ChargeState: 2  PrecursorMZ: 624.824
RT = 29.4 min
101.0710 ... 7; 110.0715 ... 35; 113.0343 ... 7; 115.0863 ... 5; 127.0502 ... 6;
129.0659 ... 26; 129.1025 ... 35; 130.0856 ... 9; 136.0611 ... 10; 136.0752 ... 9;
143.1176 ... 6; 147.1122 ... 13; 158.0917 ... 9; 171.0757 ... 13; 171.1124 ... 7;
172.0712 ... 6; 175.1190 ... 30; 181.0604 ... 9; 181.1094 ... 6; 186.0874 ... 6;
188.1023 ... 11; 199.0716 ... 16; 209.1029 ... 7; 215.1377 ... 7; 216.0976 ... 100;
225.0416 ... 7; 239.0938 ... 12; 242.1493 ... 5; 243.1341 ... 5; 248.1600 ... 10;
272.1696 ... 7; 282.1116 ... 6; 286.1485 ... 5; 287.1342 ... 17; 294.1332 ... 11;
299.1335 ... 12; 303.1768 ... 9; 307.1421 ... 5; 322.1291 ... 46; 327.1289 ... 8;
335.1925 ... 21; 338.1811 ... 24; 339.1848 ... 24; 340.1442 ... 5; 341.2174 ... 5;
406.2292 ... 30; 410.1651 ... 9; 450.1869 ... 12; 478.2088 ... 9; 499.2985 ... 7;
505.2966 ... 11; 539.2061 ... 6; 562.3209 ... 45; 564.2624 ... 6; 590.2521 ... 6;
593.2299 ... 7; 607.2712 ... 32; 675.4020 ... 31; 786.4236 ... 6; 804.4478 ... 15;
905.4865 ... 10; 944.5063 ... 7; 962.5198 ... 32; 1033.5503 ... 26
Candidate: TNAGTEIGVASTK
Confidence: 0.99
Calculated mass: 1247.6357 Da; Share of listed intensity explained: 56%; Backbone bonds with an ion: 11 of 12; Residues whose order the peaks leave open: T1-N2
Fragment matches: 101.0710 = AG-CO internal | 129.0659 = AG internal | 129.1025 = y1-H2O | 130.0856 = y1-NH3 | 143.1176 = IG-CO internal | 147.1122 = y1 | 158.0917 = NA-CO internal | 171.1124 = IG internal | 186.0874 = NA internal | 188.1023 = a2 | 199.0716 = b2-NH3 | 215.1377 = EI-CO internal | 216.0976 = b2 | 243.1341 = EI internal | 248.1600 = y2 | 287.1342 = b3 | 327.1289 = b4-NH3 | 335.1925 = y3 | 341.2174 = IGVA internal | 406.2292 = y4 | 505.2966 = y5 | 562.3209 = y6 | 675.4020 = y7 | 804.4478 = y8 | 905.4865 = y9 | 944.5063 = y10-H2O | 962.5198 = y10 | 1033.5503 = y11

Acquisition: The sample was digested using trypsin. Precursors were fragmented using HCD; instrument: Q Exactive HF.